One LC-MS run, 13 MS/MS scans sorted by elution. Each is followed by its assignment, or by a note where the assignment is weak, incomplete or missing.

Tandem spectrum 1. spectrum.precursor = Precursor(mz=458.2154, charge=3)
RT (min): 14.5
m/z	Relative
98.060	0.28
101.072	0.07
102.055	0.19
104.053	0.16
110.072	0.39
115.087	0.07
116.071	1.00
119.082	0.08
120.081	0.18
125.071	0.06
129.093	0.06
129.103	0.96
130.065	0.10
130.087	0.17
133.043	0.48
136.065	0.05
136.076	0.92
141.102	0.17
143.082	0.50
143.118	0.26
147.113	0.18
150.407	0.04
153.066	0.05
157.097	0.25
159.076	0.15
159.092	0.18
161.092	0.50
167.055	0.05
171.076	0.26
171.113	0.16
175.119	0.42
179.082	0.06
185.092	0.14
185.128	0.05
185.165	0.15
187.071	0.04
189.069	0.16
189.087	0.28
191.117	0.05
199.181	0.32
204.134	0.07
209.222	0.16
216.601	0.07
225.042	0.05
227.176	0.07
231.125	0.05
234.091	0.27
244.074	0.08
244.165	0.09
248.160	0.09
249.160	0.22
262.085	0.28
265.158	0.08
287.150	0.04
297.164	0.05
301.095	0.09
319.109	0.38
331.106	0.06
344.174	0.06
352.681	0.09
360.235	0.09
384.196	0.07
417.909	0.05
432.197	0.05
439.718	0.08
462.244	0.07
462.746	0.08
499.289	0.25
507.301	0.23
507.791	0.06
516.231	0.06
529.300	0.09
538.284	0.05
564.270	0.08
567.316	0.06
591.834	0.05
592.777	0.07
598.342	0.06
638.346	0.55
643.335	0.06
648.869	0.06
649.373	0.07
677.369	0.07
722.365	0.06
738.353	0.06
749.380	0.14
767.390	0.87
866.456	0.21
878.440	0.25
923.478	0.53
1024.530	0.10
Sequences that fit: no confident match

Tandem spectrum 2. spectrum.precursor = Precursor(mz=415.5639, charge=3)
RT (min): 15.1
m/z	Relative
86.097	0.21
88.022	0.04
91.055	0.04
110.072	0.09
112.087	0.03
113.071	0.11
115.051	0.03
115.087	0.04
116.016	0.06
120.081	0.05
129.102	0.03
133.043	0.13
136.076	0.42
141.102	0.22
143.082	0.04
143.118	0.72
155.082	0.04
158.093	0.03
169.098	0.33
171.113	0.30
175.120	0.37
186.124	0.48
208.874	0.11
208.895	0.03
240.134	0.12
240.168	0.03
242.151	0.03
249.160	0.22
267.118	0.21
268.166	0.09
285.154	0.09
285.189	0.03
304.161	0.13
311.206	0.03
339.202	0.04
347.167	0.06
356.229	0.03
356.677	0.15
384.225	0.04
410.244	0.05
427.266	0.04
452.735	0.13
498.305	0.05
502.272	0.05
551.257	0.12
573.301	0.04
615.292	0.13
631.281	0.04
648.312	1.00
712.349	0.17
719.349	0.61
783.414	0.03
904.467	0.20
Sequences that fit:
1. VAAVK[Carbamidomethyl]APGFGDR: 90%
Monoisotopic mass: 1243.6673 Da
Peak identities: y1 (175.120); y3 (347.167); y5 (551.257); y6 (648.312); y7 (719.349); y8 (904.467); y8++ (452.735); y9++ (502.272); b2 (171.113); b3 (242.151); y1-NH3 (158.093); y6-NH3 (631.281); b7-NH3++ (339.202); a2 (143.118); internal AA-CO (115.087); internal AP-CO (141.102); internal AA (143.082); internal PG (155.082); internal AP (169.098); internal AVK[Carbamidomethyl] (356.229); internal AAVK[Carbamidomethyl] (427.266); immonium R-NH3 (112.087); immonium F (120.081)

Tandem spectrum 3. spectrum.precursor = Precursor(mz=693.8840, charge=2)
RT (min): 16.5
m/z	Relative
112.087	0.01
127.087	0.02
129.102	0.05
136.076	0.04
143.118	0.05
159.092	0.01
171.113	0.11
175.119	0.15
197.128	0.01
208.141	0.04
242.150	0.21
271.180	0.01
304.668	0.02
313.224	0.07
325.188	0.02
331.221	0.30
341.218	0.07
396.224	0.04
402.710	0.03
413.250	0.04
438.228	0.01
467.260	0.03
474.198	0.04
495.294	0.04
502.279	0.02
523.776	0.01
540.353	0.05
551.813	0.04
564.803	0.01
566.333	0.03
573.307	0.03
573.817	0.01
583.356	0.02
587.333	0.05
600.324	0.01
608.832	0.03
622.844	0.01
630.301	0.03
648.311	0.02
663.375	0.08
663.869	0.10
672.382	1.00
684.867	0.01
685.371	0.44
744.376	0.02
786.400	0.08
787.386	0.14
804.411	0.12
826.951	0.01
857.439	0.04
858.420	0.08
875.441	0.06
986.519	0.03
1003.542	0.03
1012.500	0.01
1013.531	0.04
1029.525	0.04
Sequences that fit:
1. VAAVK[Carbamyl]APGFGDRR: 90%
Monoisotopic mass: 1385.7528 Da
Peak identities: y1 (175.119); y2 (331.221); y7 (804.411); y7++ (402.710); y8 (875.441); y8++ (438.228); y9++ (523.776); y10++ (573.307); y11++ (608.832); b2 (171.113); b3 (242.150); b4 (341.218); b6 (583.356); y7-H2O (786.400); y7-NH3 (787.386); y8-H2O (857.439); y8-NH3 (858.420); y9-NH3 (1029.525); y10-NH3++ (564.803); b5-NH3 (495.294); b6-NH3 (566.333); a2 (143.118); a4 (313.224); p-NH3++ (685.371); internal AAVK[Carbamyl] (413.250); internal PGFGD (474.198); internal PGFGDR (630.301); immonium R-NH3 (112.087)

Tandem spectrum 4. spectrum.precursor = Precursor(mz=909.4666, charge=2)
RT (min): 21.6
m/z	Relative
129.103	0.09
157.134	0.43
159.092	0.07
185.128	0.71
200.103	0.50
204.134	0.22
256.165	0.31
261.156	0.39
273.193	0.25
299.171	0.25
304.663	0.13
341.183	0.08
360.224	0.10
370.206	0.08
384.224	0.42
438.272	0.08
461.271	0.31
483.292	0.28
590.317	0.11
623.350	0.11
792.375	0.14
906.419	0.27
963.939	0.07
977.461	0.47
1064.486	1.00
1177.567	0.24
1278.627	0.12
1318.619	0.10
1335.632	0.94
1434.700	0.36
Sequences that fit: unassigned

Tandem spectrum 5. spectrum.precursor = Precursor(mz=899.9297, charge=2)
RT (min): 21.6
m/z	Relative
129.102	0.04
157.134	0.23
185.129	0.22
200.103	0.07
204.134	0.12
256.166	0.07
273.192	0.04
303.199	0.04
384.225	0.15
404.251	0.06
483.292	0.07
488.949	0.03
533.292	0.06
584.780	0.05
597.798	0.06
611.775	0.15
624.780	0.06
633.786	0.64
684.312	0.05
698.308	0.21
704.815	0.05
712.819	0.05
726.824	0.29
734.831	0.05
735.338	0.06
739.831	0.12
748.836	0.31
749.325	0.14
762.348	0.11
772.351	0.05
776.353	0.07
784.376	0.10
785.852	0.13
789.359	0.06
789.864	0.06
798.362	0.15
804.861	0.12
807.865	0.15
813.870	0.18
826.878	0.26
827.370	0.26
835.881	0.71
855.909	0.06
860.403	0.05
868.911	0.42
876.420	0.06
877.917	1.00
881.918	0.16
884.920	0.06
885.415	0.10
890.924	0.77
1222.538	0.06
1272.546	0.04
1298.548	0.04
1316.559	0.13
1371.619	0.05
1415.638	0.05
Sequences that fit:
1. AIAQVGTISANSDETVGK, carrying a calcium ion in place of two protons (+37.947 Da) at an undetermined site: 40%
2. other: 60%
Peak identities: y2 (204.134); y3 (303.199); y4 (404.251); y5 (533.292); y13 (1316.559); y14 (1415.638); y15++ (772.351); y16++ (807.865); b2 (185.129); b3 (256.166); b4 (384.225); b5 (483.292); y1-H2O (129.102); y13-H2O (1298.548); y17-NH3++ (855.909); a2 (157.134); p-H2O++ (890.924)

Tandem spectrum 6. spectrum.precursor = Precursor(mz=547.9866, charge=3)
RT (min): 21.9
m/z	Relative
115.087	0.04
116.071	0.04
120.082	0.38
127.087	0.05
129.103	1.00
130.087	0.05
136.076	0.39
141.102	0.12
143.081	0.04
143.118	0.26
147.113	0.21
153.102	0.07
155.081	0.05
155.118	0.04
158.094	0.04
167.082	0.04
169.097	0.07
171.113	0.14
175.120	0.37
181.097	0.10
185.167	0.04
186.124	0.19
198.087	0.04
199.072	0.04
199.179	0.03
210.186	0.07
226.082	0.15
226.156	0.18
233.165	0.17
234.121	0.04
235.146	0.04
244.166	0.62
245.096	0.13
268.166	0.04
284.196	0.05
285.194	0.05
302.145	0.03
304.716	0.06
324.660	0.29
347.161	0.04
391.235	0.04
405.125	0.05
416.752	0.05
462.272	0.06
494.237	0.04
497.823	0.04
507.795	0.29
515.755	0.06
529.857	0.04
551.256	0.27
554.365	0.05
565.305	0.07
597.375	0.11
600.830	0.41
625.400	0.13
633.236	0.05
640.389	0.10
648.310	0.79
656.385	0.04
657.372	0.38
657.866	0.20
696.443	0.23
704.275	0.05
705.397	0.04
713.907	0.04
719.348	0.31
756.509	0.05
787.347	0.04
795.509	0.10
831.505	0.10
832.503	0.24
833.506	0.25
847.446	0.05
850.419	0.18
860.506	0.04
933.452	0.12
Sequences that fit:
1. GIVK[Carbamidomethyl]VAAVKAPGFGDR: 70%
2. other: 30%
Peak identities: y1 (175.120); y3 (347.161); y4 (494.237); y5 (551.256); y6 (648.310); y6++ (324.660); y7 (719.348); y8 (847.446); b2 (171.113); b5 (554.365); b6 (625.400); b7 (696.443); b8 (795.509); b10++ (497.823); y1-NH3 (158.094); b2-H2O (153.102); a2 (143.118); immonium F (120.082)

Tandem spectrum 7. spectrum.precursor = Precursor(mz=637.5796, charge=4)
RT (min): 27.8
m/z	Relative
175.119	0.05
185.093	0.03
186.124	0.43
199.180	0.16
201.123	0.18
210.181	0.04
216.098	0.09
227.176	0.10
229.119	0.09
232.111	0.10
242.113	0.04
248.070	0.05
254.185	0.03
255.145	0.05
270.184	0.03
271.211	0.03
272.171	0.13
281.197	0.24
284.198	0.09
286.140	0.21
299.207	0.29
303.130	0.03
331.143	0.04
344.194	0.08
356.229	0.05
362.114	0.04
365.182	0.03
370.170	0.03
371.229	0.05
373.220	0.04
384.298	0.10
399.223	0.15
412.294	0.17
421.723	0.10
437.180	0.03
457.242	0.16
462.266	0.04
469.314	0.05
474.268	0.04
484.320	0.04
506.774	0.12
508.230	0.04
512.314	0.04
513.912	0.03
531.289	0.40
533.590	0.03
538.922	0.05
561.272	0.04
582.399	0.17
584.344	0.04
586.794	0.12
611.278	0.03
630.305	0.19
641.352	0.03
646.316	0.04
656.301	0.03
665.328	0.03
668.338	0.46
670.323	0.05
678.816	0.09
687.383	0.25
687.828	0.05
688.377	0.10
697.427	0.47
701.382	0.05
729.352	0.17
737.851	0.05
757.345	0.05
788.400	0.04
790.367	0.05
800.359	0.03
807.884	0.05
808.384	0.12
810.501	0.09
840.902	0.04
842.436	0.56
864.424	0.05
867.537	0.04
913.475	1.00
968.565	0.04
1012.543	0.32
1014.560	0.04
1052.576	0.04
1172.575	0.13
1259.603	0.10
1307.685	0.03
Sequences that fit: no reliable match

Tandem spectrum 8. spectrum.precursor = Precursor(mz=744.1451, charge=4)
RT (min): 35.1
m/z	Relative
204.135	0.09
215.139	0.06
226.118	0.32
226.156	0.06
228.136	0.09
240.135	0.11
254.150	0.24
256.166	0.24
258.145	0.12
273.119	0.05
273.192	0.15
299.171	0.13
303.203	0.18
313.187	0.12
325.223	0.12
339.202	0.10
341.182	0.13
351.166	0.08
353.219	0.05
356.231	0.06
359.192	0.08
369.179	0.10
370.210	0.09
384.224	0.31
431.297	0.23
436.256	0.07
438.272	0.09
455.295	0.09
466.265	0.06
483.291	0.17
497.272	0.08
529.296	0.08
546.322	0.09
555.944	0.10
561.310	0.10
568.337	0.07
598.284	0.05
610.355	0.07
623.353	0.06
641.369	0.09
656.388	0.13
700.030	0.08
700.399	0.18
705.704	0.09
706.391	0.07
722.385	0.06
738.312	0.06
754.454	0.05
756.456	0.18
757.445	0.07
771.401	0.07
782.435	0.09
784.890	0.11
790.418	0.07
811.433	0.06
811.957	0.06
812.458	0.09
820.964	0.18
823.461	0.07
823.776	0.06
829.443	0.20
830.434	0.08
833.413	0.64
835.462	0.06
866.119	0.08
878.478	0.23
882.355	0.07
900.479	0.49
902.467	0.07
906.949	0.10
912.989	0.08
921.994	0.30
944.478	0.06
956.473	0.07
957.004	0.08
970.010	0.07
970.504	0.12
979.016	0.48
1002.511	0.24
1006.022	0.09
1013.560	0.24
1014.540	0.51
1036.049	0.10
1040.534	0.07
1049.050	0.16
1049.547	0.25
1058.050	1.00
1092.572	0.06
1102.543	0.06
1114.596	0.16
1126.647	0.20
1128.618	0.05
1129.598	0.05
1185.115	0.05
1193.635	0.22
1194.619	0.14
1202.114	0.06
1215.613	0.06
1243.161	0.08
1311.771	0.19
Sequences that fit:
1. AIAQVGTISANSDETVGK[Carbamidomethyl]LIAEAMDKVGK: 15%
2. AIAQVGTISANSD[Carbamidomethyl]ETVGKLIAEAMDKVGK: 10%
3. AIAQVGTISANSDE[Carbamidomethyl]TVGKLIAEAMDKVGK: 5%
4. other: 70%
The site of the modification is ambiguous.
Peak identities under the best match: y2 (204.135); y3 (303.203); y4 (431.297); y5 (546.322); b3 (256.166); b4 (384.224); b5 (483.291); b7 (641.369); b8 (754.454); b19++ (957.004); b20++ (1013.560); b21++ (1049.050); y5-NH3 (529.296); y17-H2O++ (921.994); y20-H2O++ (1058.050); b5-NH3 (466.265); b7-H2O (623.353); b9-H2O (823.461); b21-NH3++ (1040.534); a4 (356.231); a5 (455.295); internal VGT-H2O (240.135); internal VGT (258.145); internal SAN (273.119); internal AQV (299.171); internal IAQ (313.187); internal GTIS (359.192); b21++ iso1 (1049.547)

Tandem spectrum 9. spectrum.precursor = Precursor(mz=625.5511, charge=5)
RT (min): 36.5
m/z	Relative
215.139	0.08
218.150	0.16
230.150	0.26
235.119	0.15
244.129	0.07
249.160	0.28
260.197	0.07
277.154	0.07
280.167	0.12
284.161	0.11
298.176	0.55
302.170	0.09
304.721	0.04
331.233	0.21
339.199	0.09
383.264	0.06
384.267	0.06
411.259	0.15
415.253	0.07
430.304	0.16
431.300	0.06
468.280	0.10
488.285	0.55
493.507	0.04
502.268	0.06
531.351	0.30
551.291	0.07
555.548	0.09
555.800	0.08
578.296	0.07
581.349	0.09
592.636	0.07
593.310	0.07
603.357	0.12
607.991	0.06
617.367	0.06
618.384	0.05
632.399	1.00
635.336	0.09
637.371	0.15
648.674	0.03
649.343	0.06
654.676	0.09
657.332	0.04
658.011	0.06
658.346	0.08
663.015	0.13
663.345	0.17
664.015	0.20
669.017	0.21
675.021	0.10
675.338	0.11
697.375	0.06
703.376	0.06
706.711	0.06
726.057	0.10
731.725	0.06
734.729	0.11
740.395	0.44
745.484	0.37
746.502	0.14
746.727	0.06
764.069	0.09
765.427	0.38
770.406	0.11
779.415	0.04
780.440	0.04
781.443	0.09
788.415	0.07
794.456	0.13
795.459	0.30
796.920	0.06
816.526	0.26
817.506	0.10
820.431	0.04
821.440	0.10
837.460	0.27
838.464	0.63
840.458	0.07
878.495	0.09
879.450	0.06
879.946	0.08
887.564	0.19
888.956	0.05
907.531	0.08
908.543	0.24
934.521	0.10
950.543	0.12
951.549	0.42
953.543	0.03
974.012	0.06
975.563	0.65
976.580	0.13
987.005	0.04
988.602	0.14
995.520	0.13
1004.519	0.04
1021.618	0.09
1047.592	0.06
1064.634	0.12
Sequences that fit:
1. TKPHVNVGTIGHVDHGK[Carbamyl]TTLTAAITTVLAK: 30%
2. other: 70%
Peak identities: y2 (218.150); y3 (331.233); y4 (430.304); y5 (531.351); y6 (632.399); y7 (745.484); y8 (816.526); y9 (887.564); y10 (988.602); b2 (230.150); b9 (934.521); b10 (1047.592); b15++ (796.920); b19+++ (675.021); b15-NH3++ (788.415); internal TAA (244.129); internal TTV-H2O (284.161); internal TTV (302.170); internal ITTV (415.253)

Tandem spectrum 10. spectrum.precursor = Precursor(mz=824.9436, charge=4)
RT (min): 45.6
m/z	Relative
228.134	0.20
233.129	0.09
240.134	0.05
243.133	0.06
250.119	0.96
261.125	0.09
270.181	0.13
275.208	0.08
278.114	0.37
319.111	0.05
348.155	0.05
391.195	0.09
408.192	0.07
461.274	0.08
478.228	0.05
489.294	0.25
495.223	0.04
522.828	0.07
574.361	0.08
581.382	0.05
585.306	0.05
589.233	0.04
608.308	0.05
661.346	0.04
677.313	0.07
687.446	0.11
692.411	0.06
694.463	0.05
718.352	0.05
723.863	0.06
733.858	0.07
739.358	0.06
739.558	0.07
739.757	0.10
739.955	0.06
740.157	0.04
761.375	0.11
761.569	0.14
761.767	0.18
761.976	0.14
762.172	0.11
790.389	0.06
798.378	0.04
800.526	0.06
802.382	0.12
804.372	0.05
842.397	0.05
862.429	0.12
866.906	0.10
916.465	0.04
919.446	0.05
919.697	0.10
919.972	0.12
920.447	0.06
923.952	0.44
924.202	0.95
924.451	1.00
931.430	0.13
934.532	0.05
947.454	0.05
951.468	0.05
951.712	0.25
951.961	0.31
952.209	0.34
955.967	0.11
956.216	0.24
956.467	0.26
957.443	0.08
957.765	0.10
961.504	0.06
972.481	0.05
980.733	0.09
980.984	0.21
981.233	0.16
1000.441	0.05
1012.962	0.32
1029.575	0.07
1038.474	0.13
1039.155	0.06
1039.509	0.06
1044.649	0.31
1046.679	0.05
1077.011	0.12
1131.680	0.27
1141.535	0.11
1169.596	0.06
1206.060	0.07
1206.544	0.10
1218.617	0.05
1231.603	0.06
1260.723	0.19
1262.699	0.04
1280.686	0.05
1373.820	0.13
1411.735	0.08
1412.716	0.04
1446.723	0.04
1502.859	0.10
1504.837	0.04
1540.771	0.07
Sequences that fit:
1. [Carbamidomethyl]-GYLSPYFINKPETGAVELESPFILLADKK: 70%
2. other: 30%
Peak identities: y2 (275.208); y4 (461.274); y5 (574.361); y6 (687.446); y7 (800.526); y9 (1044.649); y9++ (522.828); y10 (1131.680); y11 (1260.723); y12 (1373.820); y13 (1502.859); b2 (278.114); b3 (391.195); b4 (478.228); b12++ (733.858); a2 (250.119); internal GAV (228.134); internal SPY (348.155); internal PYF (408.192); internal SPYF (495.223)

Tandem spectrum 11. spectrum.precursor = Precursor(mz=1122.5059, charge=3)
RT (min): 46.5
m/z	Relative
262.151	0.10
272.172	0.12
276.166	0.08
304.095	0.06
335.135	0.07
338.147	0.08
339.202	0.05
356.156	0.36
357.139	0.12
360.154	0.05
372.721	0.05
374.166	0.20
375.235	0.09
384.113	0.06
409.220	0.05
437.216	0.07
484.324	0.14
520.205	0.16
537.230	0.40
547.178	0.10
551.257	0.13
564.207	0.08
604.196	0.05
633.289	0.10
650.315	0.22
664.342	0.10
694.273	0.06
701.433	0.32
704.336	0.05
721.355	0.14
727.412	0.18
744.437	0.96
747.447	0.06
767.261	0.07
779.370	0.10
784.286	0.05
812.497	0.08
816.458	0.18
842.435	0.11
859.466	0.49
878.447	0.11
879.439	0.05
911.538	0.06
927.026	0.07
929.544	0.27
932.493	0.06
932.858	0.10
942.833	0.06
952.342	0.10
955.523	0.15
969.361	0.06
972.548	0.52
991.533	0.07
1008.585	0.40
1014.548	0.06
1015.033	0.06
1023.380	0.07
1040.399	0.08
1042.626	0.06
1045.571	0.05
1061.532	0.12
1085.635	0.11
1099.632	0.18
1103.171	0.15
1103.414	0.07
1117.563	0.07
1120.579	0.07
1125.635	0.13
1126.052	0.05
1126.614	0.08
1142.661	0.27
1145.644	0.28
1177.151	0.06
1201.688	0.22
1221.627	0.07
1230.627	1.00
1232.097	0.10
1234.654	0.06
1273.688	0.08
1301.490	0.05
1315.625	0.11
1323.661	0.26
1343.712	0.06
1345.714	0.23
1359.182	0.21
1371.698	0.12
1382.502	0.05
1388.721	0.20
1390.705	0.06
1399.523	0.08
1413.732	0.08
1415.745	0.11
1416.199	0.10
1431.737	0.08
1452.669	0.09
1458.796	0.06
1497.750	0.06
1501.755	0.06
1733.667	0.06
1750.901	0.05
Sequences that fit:
1. GGDGNYGYNAATEEYGNMIDMGILDPTK[Carbamyl]VTR: 90%
Monoisotopic mass: 3364.4976 Da
Peak identities: y2 (276.166); y3 (375.235); y6 (744.437); y6++ (372.721); y7 (859.466); y8 (972.548); y9 (1085.635); y10 (1142.661); y11 (1273.688); y12 (1388.721); b6 (564.207); b8 (784.286); b10 (969.361); b11 (1040.399); b14 (1399.523); b17 (1733.667); y6-NH3 (727.412); y7-NH3 (842.435); y8-NH3 (955.523); y10-NH3 (1125.635); y12-NH3 (1371.698); b5-NH3 (384.113); b6-NH3 (547.178); b7-NH3 (604.196); b8-NH3 (767.261); b10-NH3 (952.342); b11-NH3 (1023.380); b14-NH3 (1382.502); internal DMG (304.095); internal GNY (335.135)

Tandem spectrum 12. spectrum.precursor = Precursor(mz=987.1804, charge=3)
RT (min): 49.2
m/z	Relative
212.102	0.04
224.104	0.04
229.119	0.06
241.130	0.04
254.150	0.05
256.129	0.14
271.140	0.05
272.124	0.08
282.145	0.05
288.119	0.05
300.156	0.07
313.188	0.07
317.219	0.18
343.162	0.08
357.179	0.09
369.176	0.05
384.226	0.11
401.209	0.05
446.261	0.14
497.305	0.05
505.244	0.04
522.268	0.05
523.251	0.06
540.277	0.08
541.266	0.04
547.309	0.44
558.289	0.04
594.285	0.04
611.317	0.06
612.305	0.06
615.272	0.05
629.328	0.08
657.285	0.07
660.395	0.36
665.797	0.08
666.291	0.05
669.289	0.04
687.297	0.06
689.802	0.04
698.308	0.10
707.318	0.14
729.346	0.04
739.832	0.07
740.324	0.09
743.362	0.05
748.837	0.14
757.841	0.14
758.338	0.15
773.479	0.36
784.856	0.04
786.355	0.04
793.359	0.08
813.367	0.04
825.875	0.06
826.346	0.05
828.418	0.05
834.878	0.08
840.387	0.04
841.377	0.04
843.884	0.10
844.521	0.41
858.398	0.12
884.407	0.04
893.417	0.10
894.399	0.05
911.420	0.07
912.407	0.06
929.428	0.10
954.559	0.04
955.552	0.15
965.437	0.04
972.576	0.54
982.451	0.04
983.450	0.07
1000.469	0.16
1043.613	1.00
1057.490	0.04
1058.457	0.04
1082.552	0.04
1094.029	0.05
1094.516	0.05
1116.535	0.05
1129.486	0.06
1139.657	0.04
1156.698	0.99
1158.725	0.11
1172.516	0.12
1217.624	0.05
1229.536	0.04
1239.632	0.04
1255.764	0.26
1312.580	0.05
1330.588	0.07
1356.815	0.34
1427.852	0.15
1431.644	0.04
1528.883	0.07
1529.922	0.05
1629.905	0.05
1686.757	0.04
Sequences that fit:
1. EVASK[Carbamyl]ANDAAGDGTTTATVLAQAIITEGLK: 80%
2. [Carbamyl]-EVASKANDAAGDGTTTATVLAQAIITEGLK: 10%
3. other: 10%
The site of the modification is ambiguous.
Peak identities under the best match: y3 (317.219); y4 (446.261); y5 (547.309); y6 (660.395); y7 (773.479); y8 (844.521); y9 (972.576); y10 (1043.613); y11 (1156.698); y12 (1255.764); y13 (1356.815); y14 (1427.852); y15 (1528.883); b2 (229.119); b3 (300.156); b5 (558.289); b6 (629.328); b7 (743.362); b8 (858.398); b9 (929.428); b10 (1000.469); b11 (1057.490); b12 (1172.516); b13 (1229.536); b13++ (615.272); b14 (1330.588); b14++ (665.797); b15 (1431.644); b23++ (1094.029); y9-H2O (954.559); y9-NH3 (955.552); y11-NH3 (1139.657); b3-H2O (282.145); b4-H2O (369.176); b5-H2O (540.277); b5-NH3 (541.266); b6-H2O (611.317); b6-NH3 (612.305); b8-H2O (840.387); b8-NH3 (841.377); b9-H2O (911.420); b9-NH3 (912.407); b10-H2O (982.451); b10-NH3 (983.450); b14-H2O (1312.580); b14-NH3++ (657.285); b15-H2O++ (707.318); b16-H2O++ (757.841); b16-NH3++ (758.338); b17-H2O++ (793.359); b18-H2O (1686.757); b18-H2O++ (843.884); b19-H2O++ (893.417); internal AQA (271.140); internal TEG (288.119); internal LAQ (313.188); internal LAQA (384.226)

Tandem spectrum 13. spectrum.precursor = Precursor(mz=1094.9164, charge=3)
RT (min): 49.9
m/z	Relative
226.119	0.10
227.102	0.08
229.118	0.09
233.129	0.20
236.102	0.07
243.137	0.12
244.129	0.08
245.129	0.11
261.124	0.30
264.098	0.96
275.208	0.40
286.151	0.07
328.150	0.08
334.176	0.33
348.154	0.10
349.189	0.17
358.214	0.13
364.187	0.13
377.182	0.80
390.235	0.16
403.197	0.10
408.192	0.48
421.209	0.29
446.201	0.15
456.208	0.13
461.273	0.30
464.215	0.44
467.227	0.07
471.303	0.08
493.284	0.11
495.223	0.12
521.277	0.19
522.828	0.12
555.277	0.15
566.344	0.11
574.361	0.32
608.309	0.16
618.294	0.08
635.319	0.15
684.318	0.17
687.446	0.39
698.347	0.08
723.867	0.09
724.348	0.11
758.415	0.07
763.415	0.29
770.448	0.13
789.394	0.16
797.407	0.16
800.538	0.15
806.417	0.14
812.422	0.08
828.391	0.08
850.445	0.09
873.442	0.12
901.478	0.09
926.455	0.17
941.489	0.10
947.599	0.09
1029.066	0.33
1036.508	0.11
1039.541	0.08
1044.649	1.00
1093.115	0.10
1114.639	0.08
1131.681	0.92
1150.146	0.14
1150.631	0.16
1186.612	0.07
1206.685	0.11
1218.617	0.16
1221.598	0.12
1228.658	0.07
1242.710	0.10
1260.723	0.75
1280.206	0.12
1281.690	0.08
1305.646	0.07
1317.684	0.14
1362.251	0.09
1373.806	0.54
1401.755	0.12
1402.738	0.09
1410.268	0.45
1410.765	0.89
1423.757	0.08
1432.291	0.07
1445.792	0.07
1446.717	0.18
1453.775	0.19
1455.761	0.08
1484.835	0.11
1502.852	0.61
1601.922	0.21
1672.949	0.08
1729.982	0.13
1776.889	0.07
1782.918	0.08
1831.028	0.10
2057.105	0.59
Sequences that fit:
1. [Carbamyl]-GYLSPYFINKPETGAVELESPFILLADKK: 90%
Monoisotopic mass: 3281.7224 Da
Peak identities: y2 (275.208); y3 (390.235); y4 (461.273); y5 (574.361); y6 (687.446); y8 (947.599); y9 (1044.649); y9++ (522.828); y10 (1131.681); y10++ (566.344); y11 (1260.723); y12 (1373.806); y13 (1502.852); y14 (1601.922); y15 (1672.949); y16 (1729.982); y17 (1831.028); y19 (2057.105); y19++ (1029.066); y20++ (1093.115); y21++ (1150.146); y22++ (1206.685); y23++ (1280.206); y25++ (1410.268); y26++ (1453.775); b2 (264.098); b3 (377.182); b4 (464.215); y11-H2O (1242.710); y13-H2O (1484.835); y25-NH3++ (1401.755); b4-H2O (446.201); b25-H2O++ (1402.738); a2 (236.102); a3 (349.189); internal PE (227.102); internal VE (229.118); internal PY-CO (233.129); internal EL (243.137); internal DK (244.129); internal PF (245.129); internal PY (261.124); internal PET (328.150); internal SPY (348.154); internal PFI (358.214); internal YLS (364.187); internal PYF (408.192); internal PETGA (456.208); internal SPYF (495.223); internal PYFI (521.277); internal PETGAV (555.277); internal PYFIN (635.319); internal PYFINK (763.415); y25++ iso1 (1410.765)

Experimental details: Digested with trypsin. MS/MS on Q Exactive, fragmentation by HCD.